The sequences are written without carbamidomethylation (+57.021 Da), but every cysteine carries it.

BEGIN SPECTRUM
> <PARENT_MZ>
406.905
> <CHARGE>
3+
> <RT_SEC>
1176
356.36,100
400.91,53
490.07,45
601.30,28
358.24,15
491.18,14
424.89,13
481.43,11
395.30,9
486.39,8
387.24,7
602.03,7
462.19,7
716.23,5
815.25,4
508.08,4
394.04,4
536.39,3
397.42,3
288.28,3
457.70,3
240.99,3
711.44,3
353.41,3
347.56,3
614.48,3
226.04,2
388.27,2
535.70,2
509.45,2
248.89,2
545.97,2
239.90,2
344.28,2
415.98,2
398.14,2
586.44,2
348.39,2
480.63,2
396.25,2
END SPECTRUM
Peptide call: QELHPQVVIR - 0.99
PTMs: none | Formula: C54H91N17O15 | Calculated mass: 1217.6881 Da | Bonds covered: 7 of 9 | Taxon: Akkermansia muciniphila | Observed mass: 1217.693 Da
Explained peaks:
| m/z | ion |
|---|---|
| 288.28 | y2 |
| 387.24 | y3 |
| 486.39 | y4 |
| 614.48 | y5 |
| 711.44 | y6 |
| 356.36 | y6(2+) |
| 424.89 | y7(2+) |
| 481.43 | y8(2+) |
| 508.08 | b4 |
| 240.99 | b2-17 |
| 358.24 | b6-18(2+) or y9-18(3+) |
| 400.91 | precursor-18(3+) |
| 388.27 | y3 iso1 |

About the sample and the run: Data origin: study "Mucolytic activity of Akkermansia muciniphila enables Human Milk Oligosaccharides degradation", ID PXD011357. Derived from Akkermansia muciniphila ATCC BAA-835. The study asks whether Akkermansia muciniphila can grow on human milk and degrade human milk oligosaccharides using its mucin-degrading enzymes. Label-free proteomics compared cells grown in basal medium with purified mucin (15 h) against cells grown with 10% human milk (48 h), with 4 biological replicates each and each gel lane cut into three slices. The digest was prepared with trypsin. Fragmentation: CID; instrument: LTQ Orbitrap. Fragment m/z values are accurate only to about 0.5.